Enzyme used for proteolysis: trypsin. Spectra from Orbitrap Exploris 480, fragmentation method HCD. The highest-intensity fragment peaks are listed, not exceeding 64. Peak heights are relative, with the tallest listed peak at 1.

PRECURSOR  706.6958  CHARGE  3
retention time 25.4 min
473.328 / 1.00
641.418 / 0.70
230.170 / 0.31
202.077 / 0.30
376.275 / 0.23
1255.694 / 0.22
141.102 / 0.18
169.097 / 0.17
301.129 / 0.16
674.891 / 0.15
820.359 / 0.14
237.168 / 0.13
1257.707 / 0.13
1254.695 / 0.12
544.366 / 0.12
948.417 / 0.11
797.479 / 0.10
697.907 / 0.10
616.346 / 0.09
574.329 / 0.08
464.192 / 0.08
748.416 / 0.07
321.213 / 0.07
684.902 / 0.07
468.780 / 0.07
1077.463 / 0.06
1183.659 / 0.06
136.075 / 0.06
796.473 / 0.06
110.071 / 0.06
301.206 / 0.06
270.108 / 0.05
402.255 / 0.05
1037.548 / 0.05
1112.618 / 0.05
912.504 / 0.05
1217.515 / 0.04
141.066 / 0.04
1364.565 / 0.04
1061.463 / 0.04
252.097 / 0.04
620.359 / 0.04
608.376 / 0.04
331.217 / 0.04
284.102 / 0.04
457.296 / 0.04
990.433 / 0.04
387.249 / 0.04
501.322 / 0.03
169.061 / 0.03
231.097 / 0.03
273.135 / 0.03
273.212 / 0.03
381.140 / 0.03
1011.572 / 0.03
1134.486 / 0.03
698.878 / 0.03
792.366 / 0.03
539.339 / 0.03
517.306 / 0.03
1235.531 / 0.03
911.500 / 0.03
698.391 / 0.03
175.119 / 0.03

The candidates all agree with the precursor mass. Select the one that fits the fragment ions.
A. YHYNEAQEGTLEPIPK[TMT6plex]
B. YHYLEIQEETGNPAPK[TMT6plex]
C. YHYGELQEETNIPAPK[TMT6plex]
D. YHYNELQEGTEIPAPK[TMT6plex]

D

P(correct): 99%
Peak annotations: 110.071 H immonium, 136.075 Y immonium, 141.102 internal-PA-CO, 169.097 internal-PA, 230.170 intact tag, 231.097 internal-TE, 237.168 y(2)++, 273.135 a(2), 301.129 b(2), 321.213 y(4)++, 376.275 y(1), 464.192 b(3), 473.328 y(2), 544.366 y(3), 641.418 y(4), 792.366 a(6), 820.359 b(6), 948.417 b(7), 1077.463 b(8), 1134.486 b(9), 1217.515 b(10)-H2O, 1235.531 b(10), 1364.565 b(11)